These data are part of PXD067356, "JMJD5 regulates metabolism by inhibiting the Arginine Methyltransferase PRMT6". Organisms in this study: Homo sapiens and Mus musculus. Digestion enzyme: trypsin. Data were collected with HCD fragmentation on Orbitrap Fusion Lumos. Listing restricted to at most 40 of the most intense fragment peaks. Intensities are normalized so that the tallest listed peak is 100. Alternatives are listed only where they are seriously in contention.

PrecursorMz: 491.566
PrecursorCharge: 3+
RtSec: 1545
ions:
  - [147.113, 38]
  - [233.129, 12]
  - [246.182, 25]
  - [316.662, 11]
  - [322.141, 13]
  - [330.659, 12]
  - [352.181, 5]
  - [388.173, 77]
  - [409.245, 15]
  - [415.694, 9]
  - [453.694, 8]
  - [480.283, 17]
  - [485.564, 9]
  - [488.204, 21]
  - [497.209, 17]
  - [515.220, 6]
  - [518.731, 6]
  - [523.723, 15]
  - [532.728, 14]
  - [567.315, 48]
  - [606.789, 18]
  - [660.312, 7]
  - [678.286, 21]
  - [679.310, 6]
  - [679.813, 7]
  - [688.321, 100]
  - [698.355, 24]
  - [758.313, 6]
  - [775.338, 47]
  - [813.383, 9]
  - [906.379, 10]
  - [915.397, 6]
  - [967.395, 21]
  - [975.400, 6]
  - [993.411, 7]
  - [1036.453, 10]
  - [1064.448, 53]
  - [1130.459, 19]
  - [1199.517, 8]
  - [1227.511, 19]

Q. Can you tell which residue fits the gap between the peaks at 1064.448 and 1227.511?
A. The step is 163.063; tyrosine (Y) has residue mass 163.063 and matches it.

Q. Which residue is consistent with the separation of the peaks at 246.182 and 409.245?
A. Peak-to-peak difference 163.063; matches tyrosine (Y), residue mass 163.063.

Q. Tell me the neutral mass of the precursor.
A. With 1.00728 as the proton mass, (m/z − 1.00728) × 3 = 1471.676 Da.

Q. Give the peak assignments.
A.
147.113: y1
246.182: y2
409.245: y3
480.283: y4
567.315: y5
698.355: y6
813.383: y7
606.789: y10++
688.321: y11++
660.312: b5
330.659: b5++
775.338: b6
388.173: b6++
906.379: b7
453.694: b7++
993.411: b8
497.209: b8++
1064.448: b9
532.728: b9++
1227.511: b10
679.310: y11-H2O++
679.813: y11-NH3++
758.313: b6-NH3
975.400: b8-H2O
488.204: b8-H2O++
523.723: b9-H2O++
233.129: a2
1036.453: a9
1199.517: a10
485.564: parent-H2O+++
322.141: internal SAY
515.220: internal RNED

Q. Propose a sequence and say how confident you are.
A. PYRNEDMSAYVK
How sure: 0.99

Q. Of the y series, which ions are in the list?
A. y1, y2, y3, y4, y5, y6, y7, y10 and y11.

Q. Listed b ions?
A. b5, b6, b7, b8, b9 and b10.